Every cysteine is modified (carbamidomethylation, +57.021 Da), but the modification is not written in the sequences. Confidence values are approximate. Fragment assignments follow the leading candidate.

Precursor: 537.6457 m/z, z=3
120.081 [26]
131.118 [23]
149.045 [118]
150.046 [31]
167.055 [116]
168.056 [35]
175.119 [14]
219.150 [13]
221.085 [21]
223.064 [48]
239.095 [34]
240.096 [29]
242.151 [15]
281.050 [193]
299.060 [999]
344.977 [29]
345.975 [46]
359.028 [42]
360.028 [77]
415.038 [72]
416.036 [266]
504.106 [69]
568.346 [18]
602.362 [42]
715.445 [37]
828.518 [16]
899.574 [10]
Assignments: 602.362 = y5+ | 715.445 = y6+ | 828.518 = y7+ | 242.151 = b2+ | 175.119 = y1+ | 899.574 = y8+
Peptide call: LQQNVEALLADLKR [fairly confident, 90%]
Calculated monoisotopic mass: 1609.9152 Da
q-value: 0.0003

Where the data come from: The peptides result from digestion with trypsin. MS instrument: Orbitrap Fusion. Fragment peaks have been charge-reduced to 1+ wherever their charge could be determined.